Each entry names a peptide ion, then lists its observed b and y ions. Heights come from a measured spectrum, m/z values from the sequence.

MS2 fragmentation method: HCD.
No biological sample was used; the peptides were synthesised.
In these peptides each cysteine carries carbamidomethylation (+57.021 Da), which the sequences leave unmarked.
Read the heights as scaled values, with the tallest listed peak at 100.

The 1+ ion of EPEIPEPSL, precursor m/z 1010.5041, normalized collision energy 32
picco 316.187 int. 100 y3
picco 542.282 int. 32 y5
picco 227.103 int. 20 b2
picco 356.145 int. 13 b3
picco 219.134 int. 7 y2
picco 469.229 int. 7 b4
picco 655.366 int. 4 y6
picco 445.229 int. 3 y4
picco 695.325 int. 3 b6
picco 566.282 int. 2 b5

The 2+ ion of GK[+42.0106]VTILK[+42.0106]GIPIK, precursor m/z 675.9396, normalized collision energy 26
picco 1024.677 int. 100 y9
picco 357.250 int. 93 y3
picco 327.203 int. 48 b3
picco 994.630 int. 48 b9
picco 810.545 int. 45 y7
picco 1123.745 int. 37 y10
picco 527.355 int. 32 y5
picco 697.461 int. 31 y6
picco 923.629 int. 31 y8
picco 228.134 int. 29 b2
picco 147.113 int. 18 y1
picco 541.334 int. 16 b5
picco 824.524 int. 16 b7
picco 428.250 int. 14 b4
picco 654.419 int. 11 b6
picco 881.545 int. 11 b8
picco 1204.766 int. 9 b11
picco 470.334 int. 5 y4

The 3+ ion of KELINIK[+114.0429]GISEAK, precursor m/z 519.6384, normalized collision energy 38
picco 604.330 int. 100 y6
picco 218.150 int. 43 y2
picco 434.225 int. 39 y4
picco 711.440 int. 18 b6
picco 846.468 int. 18 y7
picco 147.113 int. 17 y1
picco 371.229 int. 17 b3
picco 484.313 int. 17 b4
picco 598.356 int. 15 b5
picco 258.145 int. 14 b2
picco 547.309 int. 10 y5
picco 347.193 int. 7 y3
picco 356.224 int. 5 b6^2
picco 423.738 int. 5 y7^2
picco 480.280 int. 5 y8^2
picco 959.552 int. 4 y8
picco 1073.595 int. 2 y9

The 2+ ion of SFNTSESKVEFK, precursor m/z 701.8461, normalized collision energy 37
picco 294.181 int. 100 y2
picco 235.108 int. 89 b2
picco 147.113 int. 60 y1
picco 953.494 int. 48 y8
picco 522.292 int. 45 y4
picco 737.419 int. 39 y6
picco 423.224 int. 30 y3
picco 1054.542 int. 25 y9
picco 349.151 int. 21 b3
picco 866.462 int. 21 y7
picco 1168.584 int. 21 y10
picco 650.387 int. 16 y5
picco 527.774 int. 11 y9^2
picco 450.198 int. 9 b4
picco 477.251 int. 9 y8^2
picco 584.796 int. 7 y10^2
picco 1109.511 int. 5 b10
picco 980.468 int. 4 b9
picco 881.400 int. 2 b8
picco 369.213 int. 1 y6^2
picco 433.735 int. 1 y7^2
picco 658.330 int. 1 y11^2

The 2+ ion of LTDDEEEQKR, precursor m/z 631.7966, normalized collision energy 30
picco 575.255 int. 100 y9^2
picco 1048.454 int. 67 y8
picco 524.731 int. 35 y8^2
picco 175.119 int. 27 y1
picco 818.400 int. 25 y6
picco 933.427 int. 24 y7
picco 689.358 int. 23 y5
picco 215.139 int. 18 b2
picco 1149.502 int. 18 y9
picco 467.217 int. 15 y7^2
picco 560.315 int. 14 y4
picco 303.214 int. 9 y2

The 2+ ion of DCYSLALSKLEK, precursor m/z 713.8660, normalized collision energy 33
picco 276.065 int. 100 b2
picco 788.488 int. 50 y7
picco 988.604 int. 44 y9
picco 604.366 int. 28 y5
picco 717.451 int. 28 y6
picco 1151.667 int. 25 y10
picco 901.572 int. 24 y8
picco 439.128 int. 15 b3
picco 526.160 int. 13 b4
picco 147.113 int. 12 y1
picco 389.239 int. 12 y3
picco 517.334 int. 12 y4
picco 276.155 int. 9 y2
picco 576.337 int. 8 y10^2
picco 656.352 int. 7 y11^2
picco 710.281 int. 6 b6
picco 494.806 int. 3 y9^2
picco 451.289 int. 2 y8^2
picco 639.244 int. 2 b5
picco 1280.619 int. 2 b11
picco 823.365 int. 1 b7

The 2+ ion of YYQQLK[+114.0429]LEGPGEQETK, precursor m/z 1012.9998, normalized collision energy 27
picco 845.400 int. 100 y8
picco 1087.527 int. 82 y10
picco 1329.664 int. 67 y11
picco 974.443 int. 60 y9
picco 788.378 int. 34 y7
picco 1442.749 int. 33 y12
picco 696.335 int. 29 b5
picco 583.251 int. 26 b4
picco 938.473 int. 24 b6
picco 1180.600 int. 22 b8
picco 455.193 int. 21 b3
picco 849.936 int. 19 y14^2
picco 1051.557 int. 18 b7
picco 505.262 int. 13 y4
picco 1570.807 int. 12 y13
picco 248.160 int. 11 y2
picco 327.134 int. 11 b2
picco 931.468 int. 10 y15^2
picco 1237.621 int. 10 b9
picco 377.203 int. 7 y3
picco 785.907 int. 6 y13^2
picco 691.326 int. 4 y6
picco 147.113 int. 3 y1
picco 721.878 int. 3 y12^2
picco 1520.738 int. 3 b12
picco 634.304 int. 2 y5
picco 665.336 int. 2 y11^2
picco 1698.866 int. 2 y14

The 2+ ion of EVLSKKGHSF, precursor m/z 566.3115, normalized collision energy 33
picco 790.421 int. 100 y7
picco 903.505 int. 81 y8
picco 452.256 int. 80 y8^2
picco 229.118 int. 71 b2
picco 483.772 int. 37 b9^2
picco 575.294 int. 36 y5
picco 253.118 int. 31 y2
picco 703.389 int. 28 y6
picco 501.790 int. 24 y9^2
picco 440.256 int. 20 b8^2
picco 395.714 int. 18 y7^2
picco 447.199 int. 14 y4
picco 166.086 int. 13 y1
picco 879.505 int. 11 b8
picco 390.177 int. 10 y3
picco 342.202 int. 5 b3
picco 352.198 int. 5 y6^2

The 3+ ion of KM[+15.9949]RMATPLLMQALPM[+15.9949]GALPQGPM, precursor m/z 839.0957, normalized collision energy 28
picco 529.244 int. 100 y5
picco 994.022 int. 90 b18^2
picco 247.111 int. 83 y2
picco 304.133 int. 48 y3
picco 1106.577 int. 33 b20^2
picco 937.480 int. 32 b17^2
picco 1135.088 int. 32 b21^2
picco 751.406 int. 24 b13^2
picco 694.864 int. 23 b12^2
picco 1014.475 int. 16 y10
picco 642.328 int. 9 y6
picco 1501.805 int. 9 b13
picco 529.796 int. 8 b9^2
picco 901.961 int. 8 b16^2
picco 595.316 int. 7 b10^2
picco 1042.548 int. 7 b19^2
picco 150.058 int. 6 y1
picco 659.346 int. 6 b11^2
picco 473.254 int. 4 b8^2
picco 735.364 int. 4 b6
picco 770.387 int. 4 y8
picco 873.450 int. 4 b15^2
picco 945.501 int. 4 b8
picco 1058.585 int. 4 b9
picco 432.191 int. 3 y4
picco 368.186 int. 2 b6^2

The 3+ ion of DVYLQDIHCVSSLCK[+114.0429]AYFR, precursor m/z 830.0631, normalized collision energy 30
picco 1137.543 int. 100 y17^2
picco 1056.012 int. 94 y16^2
picco 821.385 int. 89 y12^2
picco 958.456 int. 75 y6
picco 215.103 int. 66 b2
picco 378.166 int. 62 b3
picco 798.426 int. 61 y5
picco 999.470 int. 57 y15^2
picco 556.288 int. 51 y4
picco 1245.604 int. 50 y9
picco 935.440 int. 46 y14^2
picco 175.119 int. 33 y1
picco 877.927 int. 33 y13^2
picco 1158.572 int. 28 y8
picco 491.250 int. 26 b4
picco 1504.703 int. 26 y11
picco 479.732 int. 21 y6^2
picco 485.251 int. 18 y3

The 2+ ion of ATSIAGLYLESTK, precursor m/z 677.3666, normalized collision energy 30
picco 981.525 int. 100 y9
picco 910.488 int. 87 y8
picco 740.383 int. 30 y6
picco 1181.641 int. 21 y11
picco 173.092 int. 16 b2
picco 335.193 int. 16 y3
picco 577.319 int. 16 y5
picco 464.235 int. 13 y4
picco 1094.609 int. 12 y10
picco 853.467 int. 11 y7
picco 260.124 int. 7 b3
picco 373.208 int. 6 b4
picco 147.113 int. 3 y1
picco 248.160 int. 3 y2
picco 444.245 int. 3 b5